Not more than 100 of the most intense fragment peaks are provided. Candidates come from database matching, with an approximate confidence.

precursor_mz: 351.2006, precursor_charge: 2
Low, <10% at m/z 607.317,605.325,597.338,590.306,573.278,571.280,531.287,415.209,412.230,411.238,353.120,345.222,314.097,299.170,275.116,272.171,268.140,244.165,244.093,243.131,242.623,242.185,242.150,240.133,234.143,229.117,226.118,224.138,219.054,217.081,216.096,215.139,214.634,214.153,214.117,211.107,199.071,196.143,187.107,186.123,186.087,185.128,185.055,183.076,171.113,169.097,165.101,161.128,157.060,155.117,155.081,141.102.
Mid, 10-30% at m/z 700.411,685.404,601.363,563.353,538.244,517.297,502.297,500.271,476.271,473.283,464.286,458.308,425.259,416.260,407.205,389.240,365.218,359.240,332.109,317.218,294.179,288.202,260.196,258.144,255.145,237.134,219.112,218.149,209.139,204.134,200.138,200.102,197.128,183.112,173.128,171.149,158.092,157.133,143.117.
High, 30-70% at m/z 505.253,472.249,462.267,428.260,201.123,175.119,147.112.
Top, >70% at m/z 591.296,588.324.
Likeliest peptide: EVGAGIR (high)
Formula: C29H52N10O10
Calculated monoisotopic mass: 700.3868 Da
Mass error: -0.2 ppm
Intensity explained: 14%
From protein: 1,5-anhydro-D-fructose reductase (AKR1E2, Q96JD6)
Residues: 45-51
Protein's organism: Homo sapiens
Neutral mass: 700.387 Da
Order not fixed by the main ion series: E1-V2
Labelled peaks: 158.092 y1-NH3; 175.119 y1; 201.123 a2; 211.107 b2-H2O; 229.117 b2; 258.144 a3; 288.202 y2; 345.222 y3; 416.260 y4; 473.283 y5

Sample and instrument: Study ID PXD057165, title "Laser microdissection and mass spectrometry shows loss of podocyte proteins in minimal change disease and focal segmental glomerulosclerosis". organism=Homo sapiens. Observational proteomic study comparing podocyte proteins in laser-microdissected glomeruli from kidney biopsies of adults with minimal change disease and primary focal segmental glomerulosclerosis against membranous nephropathy (proteinuric control) and time-zero kidney transplant biopsies (nonproteinuric control). Each case was processed and analysed separately by label-free LC-MS/MS. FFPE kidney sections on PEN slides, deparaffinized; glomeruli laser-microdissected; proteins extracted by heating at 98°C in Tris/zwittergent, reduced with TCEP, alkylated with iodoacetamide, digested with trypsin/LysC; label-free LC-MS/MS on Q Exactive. Digest: trypsin. Tandem mass spectra were obtained on Q Exactive.